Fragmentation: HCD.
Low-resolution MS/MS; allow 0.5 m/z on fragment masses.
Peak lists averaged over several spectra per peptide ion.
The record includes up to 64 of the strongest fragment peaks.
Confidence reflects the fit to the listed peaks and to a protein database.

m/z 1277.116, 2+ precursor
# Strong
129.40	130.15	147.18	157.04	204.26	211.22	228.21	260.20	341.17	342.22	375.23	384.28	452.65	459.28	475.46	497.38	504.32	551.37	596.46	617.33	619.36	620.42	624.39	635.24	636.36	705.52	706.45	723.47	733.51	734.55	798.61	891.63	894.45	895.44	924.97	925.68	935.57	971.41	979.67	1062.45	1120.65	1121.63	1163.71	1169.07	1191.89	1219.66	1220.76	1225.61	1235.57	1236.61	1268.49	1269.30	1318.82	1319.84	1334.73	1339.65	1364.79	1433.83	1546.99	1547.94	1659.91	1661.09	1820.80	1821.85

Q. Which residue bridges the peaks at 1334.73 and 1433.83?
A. Measured gap 99.10 versus residue mass 99.07: a match to valine (V).

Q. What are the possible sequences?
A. {"GVLNIVHGTNDVVNNIC[+57.0215]DDEDIK": "confident"}

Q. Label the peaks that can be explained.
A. y7+ at 894.45 | b7+ at 733.51 | y5+ at 619.36 | y17++ at 979.67 | y9+ at 1121.63 | y2+ at 260.20 | b11+ at 1120.65 | b13+ at 1318.82 | y10+ at 1235.57 | b5+ at 497.38 | y4+ at 504.32 | b6+ at 596.46 | y10+ isotope at 1236.61 | b12+ at 1219.66 | b7+ isotope at 734.55 | y12+ at 1433.83 | b4+ at 384.28 | parent-H2O++ at 1268.49 | b9+ at 891.63 | b13+ isotope at 1319.84 | a7+ at 705.52 | y16+ isotope at 1821.85 | b15+ at 1546.99 | y3+ at 375.23 | y7+ isotope at 895.44 | y1+ at 147.18 | y16+ at 1820.80 | y11+ at 1334.73 | b15+ isotope at 1547.94 | b2+ at 157.04 | b16+ at 1659.91

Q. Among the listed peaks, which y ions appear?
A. y1, y2, y3, y4, y5, y7, y9, y10, y11, y12, y16 and y17.

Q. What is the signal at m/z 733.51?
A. The annotation at m/z 733.51 is b7+, which stands for the first 7 residues (GVLNIVH), charge 1+.